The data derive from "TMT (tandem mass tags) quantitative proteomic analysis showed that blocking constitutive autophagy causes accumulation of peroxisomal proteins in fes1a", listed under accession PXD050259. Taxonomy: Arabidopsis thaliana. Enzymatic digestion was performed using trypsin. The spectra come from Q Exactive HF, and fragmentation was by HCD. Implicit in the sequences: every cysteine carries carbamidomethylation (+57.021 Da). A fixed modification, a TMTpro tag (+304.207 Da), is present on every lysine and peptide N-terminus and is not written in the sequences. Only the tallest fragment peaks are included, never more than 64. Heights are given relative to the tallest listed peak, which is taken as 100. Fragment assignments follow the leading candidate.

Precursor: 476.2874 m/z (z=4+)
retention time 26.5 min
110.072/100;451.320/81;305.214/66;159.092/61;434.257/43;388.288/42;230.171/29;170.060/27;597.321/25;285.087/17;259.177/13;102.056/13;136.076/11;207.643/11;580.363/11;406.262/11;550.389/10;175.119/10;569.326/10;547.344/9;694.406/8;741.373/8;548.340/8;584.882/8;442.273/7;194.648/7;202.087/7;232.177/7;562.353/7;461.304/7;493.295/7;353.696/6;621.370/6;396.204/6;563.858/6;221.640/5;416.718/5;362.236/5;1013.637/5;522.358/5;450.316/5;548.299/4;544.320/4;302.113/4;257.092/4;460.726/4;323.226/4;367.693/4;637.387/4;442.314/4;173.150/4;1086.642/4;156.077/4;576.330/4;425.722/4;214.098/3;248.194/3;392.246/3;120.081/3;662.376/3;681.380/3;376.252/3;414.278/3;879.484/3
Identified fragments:
y1 451.320
y2++ 442.314
y5++ 584.882
b1 434.257
b2 597.321
b3++ 367.693
b4++ 396.204
b5++ 460.726
a1 406.262
a2 569.326
immonium E 102.056
immonium H 110.072
immonium Y 136.076
tag ion 305.214
Best match: EYHGEVKK
Posterior probability: 99%
Modifications: only the fixed ones; Elemental formula: C68[13C]21H143N15[15N]6O23; Error: +0.7 ppm; Backbone bonds with an ion: 7 of 7; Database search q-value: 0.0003; Precursor neutral mass: 1901.120 Da